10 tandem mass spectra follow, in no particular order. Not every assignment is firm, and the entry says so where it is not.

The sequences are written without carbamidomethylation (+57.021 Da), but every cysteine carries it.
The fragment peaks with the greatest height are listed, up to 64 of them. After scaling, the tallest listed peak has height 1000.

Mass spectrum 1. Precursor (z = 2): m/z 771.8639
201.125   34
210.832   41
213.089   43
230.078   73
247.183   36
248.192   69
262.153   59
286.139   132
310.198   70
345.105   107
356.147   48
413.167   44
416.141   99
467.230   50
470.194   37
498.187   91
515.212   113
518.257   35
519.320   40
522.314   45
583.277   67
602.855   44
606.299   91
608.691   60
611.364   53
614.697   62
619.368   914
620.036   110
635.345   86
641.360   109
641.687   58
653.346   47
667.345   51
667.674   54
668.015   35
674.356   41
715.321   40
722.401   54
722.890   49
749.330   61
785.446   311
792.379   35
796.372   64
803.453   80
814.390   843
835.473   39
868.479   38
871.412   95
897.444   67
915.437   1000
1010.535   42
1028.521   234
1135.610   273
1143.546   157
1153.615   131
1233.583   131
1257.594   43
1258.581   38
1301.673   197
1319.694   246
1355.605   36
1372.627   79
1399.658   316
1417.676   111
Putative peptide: VADNDITPY[Phospho]LVSR
Probability: 99%
Explained peaks:
- y2, 262.153
- y6, 814.390
- y7, 915.437
- y8, 1028.521
- y9, 1143.546
- y10, 1257.594
- y11, 1372.627
- b3, 286.139
- b5, 515.212
- y6-H2O, 796.372
- y11-NH3, 1355.605
- b5-NH3, 498.187
- int DND, 345.105
- int ADND, 416.141

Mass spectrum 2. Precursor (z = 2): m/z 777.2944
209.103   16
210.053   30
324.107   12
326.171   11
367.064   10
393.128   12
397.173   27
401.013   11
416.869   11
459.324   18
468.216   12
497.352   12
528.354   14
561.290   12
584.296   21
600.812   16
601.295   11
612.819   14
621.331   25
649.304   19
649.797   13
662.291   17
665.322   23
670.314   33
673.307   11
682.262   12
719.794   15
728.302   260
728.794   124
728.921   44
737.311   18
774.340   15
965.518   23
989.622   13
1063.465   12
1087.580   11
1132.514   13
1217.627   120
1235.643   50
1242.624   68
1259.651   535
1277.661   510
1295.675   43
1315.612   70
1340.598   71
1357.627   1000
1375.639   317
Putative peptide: S[Phospho]RS[Phospho]PQRPGWS[Phospho]R
Probability: 75%
Explained peaks:
- y5, 682.262
- y8, 1063.465
- b2, 324.107
- y5-H3PO4, 584.296
- y8-H3PO4, 965.518
- y9-H3PO4, 1132.514
- b3-H3PO4, 393.128
- b6-H3PO4, 774.340
- parent-H3PO4 2+, 728.302

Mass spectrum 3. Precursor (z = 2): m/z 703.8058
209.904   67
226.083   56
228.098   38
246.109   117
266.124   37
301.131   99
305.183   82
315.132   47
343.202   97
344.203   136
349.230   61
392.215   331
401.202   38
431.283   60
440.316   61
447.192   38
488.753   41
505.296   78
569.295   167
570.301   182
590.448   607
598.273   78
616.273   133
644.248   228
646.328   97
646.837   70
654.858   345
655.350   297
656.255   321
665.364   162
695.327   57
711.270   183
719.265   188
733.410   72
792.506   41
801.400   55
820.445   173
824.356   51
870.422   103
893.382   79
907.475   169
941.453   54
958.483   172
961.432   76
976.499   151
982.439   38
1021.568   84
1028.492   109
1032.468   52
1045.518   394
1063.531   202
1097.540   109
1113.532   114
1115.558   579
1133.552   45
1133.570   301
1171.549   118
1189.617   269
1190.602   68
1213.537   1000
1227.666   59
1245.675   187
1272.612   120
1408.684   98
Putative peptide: TGSSS[Phospho]SSDLISGTK
Probability: 95%
Explained peaks:
- y3, 305.183
- y4, 392.215
- y5, 505.296
- y7, 733.410
- y8, 820.445
- y9, 907.475
- b3, 246.109
- y10-H3PO4, 976.499
- y10-H3PO4 2+, 488.753
- y11-H3PO4, 1063.531
- b3-H2O, 228.098
- b4-H2O, 315.132

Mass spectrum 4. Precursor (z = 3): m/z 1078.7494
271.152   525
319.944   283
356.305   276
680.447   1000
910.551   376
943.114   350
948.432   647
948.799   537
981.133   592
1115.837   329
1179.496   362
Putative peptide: RNPWS[Phospho]DDES[Phospho]KS[Phospho]ES[Phospho]DLEETEPVVIPR
Probability: 40%
Explained peaks:
- y6, 680.447
- y8, 910.551
- b2, 271.152

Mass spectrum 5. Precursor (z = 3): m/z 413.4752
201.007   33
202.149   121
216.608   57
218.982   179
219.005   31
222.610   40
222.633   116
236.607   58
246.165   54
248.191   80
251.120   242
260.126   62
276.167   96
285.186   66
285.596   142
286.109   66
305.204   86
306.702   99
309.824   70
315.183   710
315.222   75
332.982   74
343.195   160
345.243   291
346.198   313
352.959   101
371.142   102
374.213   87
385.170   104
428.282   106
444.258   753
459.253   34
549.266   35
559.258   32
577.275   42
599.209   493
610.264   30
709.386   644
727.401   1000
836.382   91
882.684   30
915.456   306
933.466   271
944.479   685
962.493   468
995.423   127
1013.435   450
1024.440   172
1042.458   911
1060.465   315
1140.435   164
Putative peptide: S[Phospho]HS[Phospho]RS[Phospho]PATR
Probability: 30%
Explained peaks:
- y2, 276.167
- y4, 444.258
- y4 2+, 222.633
- y7-H3PO4, 836.382

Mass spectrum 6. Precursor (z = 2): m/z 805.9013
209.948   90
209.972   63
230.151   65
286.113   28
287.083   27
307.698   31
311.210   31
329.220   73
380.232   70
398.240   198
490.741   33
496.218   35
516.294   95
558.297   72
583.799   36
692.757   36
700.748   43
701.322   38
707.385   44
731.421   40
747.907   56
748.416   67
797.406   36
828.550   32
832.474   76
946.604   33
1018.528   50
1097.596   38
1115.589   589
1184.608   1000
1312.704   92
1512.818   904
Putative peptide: VTKS[Phospho]PGETSKPRPF
Probability: 99%
Explained peaks:
- y4, 516.294
- y6, 731.421
- y7, 832.474
- y9, 1018.528
- y10, 1115.589
- y10 2+, 558.297
- b3, 329.220
- b4, 496.218
- y11-H3PO4, 1184.608
- y12-H3PO4, 1312.704
- y13-H3PO4 2+, 707.385
- b3-H2O, 311.210
- b4-H3PO4, 398.240
- int TK, 230.151

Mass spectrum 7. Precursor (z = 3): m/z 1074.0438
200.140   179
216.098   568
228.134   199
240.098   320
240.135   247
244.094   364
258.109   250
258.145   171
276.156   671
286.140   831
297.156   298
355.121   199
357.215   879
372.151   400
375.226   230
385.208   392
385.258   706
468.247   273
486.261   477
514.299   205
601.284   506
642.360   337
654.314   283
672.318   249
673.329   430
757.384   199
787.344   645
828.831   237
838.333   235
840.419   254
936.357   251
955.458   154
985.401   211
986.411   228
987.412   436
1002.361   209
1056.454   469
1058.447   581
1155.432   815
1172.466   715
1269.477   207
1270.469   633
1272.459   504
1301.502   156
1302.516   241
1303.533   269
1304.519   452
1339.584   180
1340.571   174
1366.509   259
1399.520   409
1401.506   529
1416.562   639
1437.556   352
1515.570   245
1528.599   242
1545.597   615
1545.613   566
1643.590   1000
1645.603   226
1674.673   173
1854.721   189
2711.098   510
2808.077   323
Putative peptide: SQS[Phospho]DLDDQHDYDSVAS[Phospho]DEDT[Phospho]DQEPLR
Probability: 55%
Alternative assignments: SQSDLDDQHDYDS[Phospho]VAS[Phospho]DEDT[Phospho]DQEPLR, 15%; S[Phospho]QSDLDDQHDYDSVAS[Phospho]DEDT[Phospho]DQEPLR, 5%
The peaks do not settle the modification site.
Explained peaks, assuming the first:
- y3, 385.258
- y4, 514.299
- y5, 642.360
- y6, 757.384
- b2, 216.098
- y7-H3PO4, 840.419
- y8-H3PO4, 955.458
- y11-H3PO4, 1366.509
- y12-H3PO4, 1437.556
- b12-H3PO4, 1401.506

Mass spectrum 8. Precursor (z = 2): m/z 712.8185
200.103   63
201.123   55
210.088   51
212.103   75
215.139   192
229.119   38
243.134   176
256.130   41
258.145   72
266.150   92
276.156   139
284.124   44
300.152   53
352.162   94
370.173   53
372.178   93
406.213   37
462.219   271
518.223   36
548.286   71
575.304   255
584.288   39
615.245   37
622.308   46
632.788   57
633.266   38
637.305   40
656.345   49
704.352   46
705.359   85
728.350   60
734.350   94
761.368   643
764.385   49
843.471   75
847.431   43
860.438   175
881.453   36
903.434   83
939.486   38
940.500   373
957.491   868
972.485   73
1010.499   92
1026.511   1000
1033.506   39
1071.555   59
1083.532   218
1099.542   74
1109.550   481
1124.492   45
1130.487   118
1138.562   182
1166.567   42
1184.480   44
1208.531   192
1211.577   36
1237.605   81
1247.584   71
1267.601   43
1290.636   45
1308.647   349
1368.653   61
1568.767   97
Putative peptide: AAGTS[Phospho]PVGEIGEEK
Probability: 99%
Explained peaks:
- y2, 276.156
- y4, 462.219
- y5, 575.304
- y6, 704.352
- y7, 761.368
- y8, 860.438
- y9, 957.491
- y10, 1124.492
- b3, 200.103
- y2-H2O, 258.145
- y9-H2O, 939.486
- y10-H3PO4, 1026.511
- y12-NH3 2+, 633.266
- b5-H3PO4, 370.173
- int EI-CO, 215.139
- int EI, 243.134

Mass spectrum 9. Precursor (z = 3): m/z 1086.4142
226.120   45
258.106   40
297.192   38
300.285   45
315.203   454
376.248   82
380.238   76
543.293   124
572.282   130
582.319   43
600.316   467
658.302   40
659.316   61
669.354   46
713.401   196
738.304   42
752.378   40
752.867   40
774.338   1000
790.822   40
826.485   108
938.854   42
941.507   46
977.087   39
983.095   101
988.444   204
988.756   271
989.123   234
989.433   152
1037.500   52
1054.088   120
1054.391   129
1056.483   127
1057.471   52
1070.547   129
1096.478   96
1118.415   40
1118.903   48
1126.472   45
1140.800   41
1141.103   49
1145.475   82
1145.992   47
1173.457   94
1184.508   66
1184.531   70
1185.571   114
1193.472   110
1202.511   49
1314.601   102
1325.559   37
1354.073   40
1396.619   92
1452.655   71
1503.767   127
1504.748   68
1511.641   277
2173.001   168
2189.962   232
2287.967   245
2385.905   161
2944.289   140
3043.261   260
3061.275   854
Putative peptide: SDKGRDDPGQQET[Phospho]DS[Phospho]S[Phospho]EDEDIIGPMPAK
Probability: 95%
Explained peaks:
- y3, 315.203
- y5, 543.293
- y6, 600.316
- y7, 713.401
- y8, 826.485
- y9, 941.507
- y10, 1070.547
- y11, 1185.571
- y12, 1314.601
- b6, 659.316
- b7, 774.338
- b10, 1056.483
- b11, 1184.531
- y3-H2O, 297.192
- y21-H3PO4, 2385.905
- y21-H3PO4 2+, 1193.472
- b13-H3PO4, 1396.619
- b14-H3PO4, 1511.641
- int QE, 258.106

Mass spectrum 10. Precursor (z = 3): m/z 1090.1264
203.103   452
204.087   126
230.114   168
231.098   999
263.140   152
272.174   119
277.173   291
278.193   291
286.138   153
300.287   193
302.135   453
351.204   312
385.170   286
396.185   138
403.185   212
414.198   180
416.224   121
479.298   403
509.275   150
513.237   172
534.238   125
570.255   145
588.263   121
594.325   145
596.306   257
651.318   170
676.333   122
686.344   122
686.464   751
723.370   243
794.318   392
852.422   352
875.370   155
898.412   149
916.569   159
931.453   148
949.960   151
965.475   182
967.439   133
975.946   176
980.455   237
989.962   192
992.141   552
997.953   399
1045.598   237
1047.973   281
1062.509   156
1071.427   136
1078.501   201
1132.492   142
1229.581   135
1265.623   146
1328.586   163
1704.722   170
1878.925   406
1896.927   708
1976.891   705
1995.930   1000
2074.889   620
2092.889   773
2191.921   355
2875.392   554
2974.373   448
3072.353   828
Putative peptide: TEATQGLDYVPS[Phospho]AGTIS[Phospho]PTSS[Phospho]LEEDKGFK
Probability: 20%
Alternative assignments: TEATQGLDYVPSAGTIS[Phospho]PTS[Phospho]S[Phospho]LEEDKGFK, 20%; TEATQGLDYVPSAGT[Phospho]IS[Phospho]PTSS[Phospho]LEEDKGFK, 10%; TEATQGLDYVPSAGTIS[Phospho]PT[Phospho]SS[Phospho]LEEDKGFK, 10%
The peaks do not settle the modification site.
Explained peaks, assuming the first:
- y3, 351.204
- y4, 479.298
- y5, 594.325
- y6, 723.370
- y9, 1132.492
- b2, 231.098
- b3, 302.135
- b4, 403.185
- b6, 588.263
- b10, 1078.501
- y19-H3PO4, 2092.889
- b4-H2O, 385.170
- b5-H2O, 513.237
- b6-H2O, 570.255
- a2, 203.103
- int AGT, 230.114
- int GLD, 286.138
- int QGLD, 414.198

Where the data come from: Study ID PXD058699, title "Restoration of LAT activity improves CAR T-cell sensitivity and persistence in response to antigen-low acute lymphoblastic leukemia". Source organism: Homo sapiens. The proteins were cleaved with trypsin. The measurements were made on Q Exactive HF-X. Peaks come from MaxQuant's processed lists, in which most multiply charged fragments are given as 1+.